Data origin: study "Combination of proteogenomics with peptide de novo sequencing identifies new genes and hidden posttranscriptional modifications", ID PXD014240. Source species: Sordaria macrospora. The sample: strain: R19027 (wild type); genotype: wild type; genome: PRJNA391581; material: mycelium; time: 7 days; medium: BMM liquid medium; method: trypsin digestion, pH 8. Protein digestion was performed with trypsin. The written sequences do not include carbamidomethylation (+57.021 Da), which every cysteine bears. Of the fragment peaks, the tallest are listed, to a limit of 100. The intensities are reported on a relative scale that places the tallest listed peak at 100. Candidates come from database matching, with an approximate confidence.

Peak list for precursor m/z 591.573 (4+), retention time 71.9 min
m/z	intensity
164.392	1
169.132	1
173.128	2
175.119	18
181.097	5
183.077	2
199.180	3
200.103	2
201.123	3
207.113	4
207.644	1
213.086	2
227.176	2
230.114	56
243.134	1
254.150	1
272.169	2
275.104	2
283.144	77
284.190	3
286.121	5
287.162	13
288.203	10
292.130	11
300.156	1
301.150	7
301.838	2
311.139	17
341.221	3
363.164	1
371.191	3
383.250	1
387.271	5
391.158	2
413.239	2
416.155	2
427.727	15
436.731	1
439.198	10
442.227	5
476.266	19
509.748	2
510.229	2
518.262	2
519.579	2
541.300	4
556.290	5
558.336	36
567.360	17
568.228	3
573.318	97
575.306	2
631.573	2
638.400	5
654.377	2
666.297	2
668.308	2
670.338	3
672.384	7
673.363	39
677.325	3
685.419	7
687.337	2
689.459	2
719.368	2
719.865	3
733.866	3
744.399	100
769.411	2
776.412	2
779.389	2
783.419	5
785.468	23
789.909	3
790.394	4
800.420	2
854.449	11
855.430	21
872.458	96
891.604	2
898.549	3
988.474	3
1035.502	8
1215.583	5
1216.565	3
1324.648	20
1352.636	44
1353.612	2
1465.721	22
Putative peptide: KGDTVWIHDYHLLLVPGMIR (99%)
Mods: none | Elemental formula: C110H171N29O27S | Theoretical neutral mass: 2362.2620 Da | Backbone bonds with an ion: 12 of 19 | Protein's organism: Sordaria macrospora | Precursor neutral mass: 2362.263 Da | Order not shown by the fragments: K1-D3, T4-W6, H8-Y10, G17-M18
Identified fragments: 175.119 is y(1), 288.203 is y(2), 476.266 is y(4), 573.318 is y(5), 287.162 is y(5) 2+, 672.384 is y(6), 785.468 is y(7), 898.549 is y(8), 301.150 is b(3), 687.337 is b(6), 800.420 is b(7), 1215.583 is b(10), 1352.636 is b(11), 1465.721 is b(12), 789.909 is b(13) 2+, 556.290 is y(5)-NH3, 283.144 is b(3)-H2O, 668.308 is b(11)-NH3 2+, 1324.648 is a(11), 254.150 is int VPG, 286.121 is int PGM, 416.155 is int HDY